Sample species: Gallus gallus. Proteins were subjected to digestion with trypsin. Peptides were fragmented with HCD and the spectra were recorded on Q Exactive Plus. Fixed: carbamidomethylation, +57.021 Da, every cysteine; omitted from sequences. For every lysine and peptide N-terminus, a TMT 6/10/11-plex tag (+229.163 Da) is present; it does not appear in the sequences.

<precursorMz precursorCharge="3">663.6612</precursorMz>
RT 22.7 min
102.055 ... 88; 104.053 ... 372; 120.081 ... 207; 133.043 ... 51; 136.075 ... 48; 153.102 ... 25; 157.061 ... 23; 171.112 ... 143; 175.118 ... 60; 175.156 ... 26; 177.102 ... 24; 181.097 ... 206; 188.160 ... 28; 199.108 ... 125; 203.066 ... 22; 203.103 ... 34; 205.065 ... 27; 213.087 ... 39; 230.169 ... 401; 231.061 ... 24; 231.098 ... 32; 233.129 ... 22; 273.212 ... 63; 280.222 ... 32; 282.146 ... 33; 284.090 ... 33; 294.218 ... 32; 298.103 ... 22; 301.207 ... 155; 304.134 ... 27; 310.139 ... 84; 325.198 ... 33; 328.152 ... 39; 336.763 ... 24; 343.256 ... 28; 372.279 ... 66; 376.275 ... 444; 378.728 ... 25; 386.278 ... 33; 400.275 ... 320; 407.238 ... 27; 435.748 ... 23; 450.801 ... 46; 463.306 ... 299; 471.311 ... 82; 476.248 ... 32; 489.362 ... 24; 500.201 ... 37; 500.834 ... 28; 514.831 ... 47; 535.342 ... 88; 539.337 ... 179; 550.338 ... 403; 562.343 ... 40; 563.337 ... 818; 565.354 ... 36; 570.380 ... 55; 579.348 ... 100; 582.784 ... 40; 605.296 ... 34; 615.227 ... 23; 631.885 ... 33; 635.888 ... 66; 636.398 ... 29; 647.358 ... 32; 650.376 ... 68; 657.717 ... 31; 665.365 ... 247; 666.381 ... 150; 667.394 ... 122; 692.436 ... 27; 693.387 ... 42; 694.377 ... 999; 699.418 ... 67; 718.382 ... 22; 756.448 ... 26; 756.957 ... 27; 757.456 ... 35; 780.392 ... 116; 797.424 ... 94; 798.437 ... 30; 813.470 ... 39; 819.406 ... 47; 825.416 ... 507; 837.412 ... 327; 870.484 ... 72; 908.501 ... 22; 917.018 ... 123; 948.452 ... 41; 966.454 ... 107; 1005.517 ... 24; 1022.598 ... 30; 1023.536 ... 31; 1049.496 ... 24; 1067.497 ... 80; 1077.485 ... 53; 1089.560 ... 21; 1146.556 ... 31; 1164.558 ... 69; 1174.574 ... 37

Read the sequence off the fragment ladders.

The precursor appears at m/z 663.6612 with charge 3+; its neutral mass is 1987.962 Da.

Start at 19.018 (water plus a proton) and follow the y series from the C-terminus:
y1 376.275: +357.257 = K(+229.16)
y2 463.306: +87.031 = S
y3 550.338: +87.032 = S
y4 665.365: +115.027 = D
y5 780.392: +115.027 = D
y6 837.412: +57.020 = G
y7 966.454: +129.042 = E
y8 1067.497: +101.043 = T
y9 1164.558: +97.061 = P
Last y ion to whole peptide (MH+): 824.41 = residues left unassigned

Reading the b ions from the N-terminus, with a proton (1.007) as the start:
b1 301.207: +300.200 = A with the terminal +229.16
b2 400.275: +99.068 = V
b3 563.337: +163.062 = Y
b4 694.377: +131.040 = M
b5 825.416: +131.039 = M

The matching sequence is AVYMMPTEGDDSSK, which has a calculated mass of 1987.964 Da.

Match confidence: almost certain
Peak identities:
- Imm-E, 102.06
- Imm-M, 104.05
- Imm-Y, 136.08
- int. PT-CO, 171.11
- int. PT-H2O, 181.10
- int. PT, 199.11
- int. DS, 203.07
- int. TE-CO, 203.10
- int. TE-H2O, 213.09
- tag ion, 230.17
- int. DD, 231.06
- int. TE, 231.10
- a1, 273.21
- b1, 301.21
- int. PTE-H2O, 310.14
- int. PTE, 328.15
- a2, 372.28
- y1, 376.28
- b2, 400.28
- y2, 463.31
- int. PTEGD, 500.20
- a3, 535.34
- y3, 550.34
- b3, 563.34
- y9++, 582.78
- int. PTEGDD, 615.23
- y4-H2O, 647.36
- y4, 665.37
- a4, 666.38
- b4, 694.38
- y5, 780.39
- a5, 797.42
- y6-H2O, 819.41
- b5, 825.42
- y6, 837.41
- y7-H2O, 948.45
- y7, 966.45
- y8-H2O, 1049.50
- y8, 1067.50
- y9, 1164.56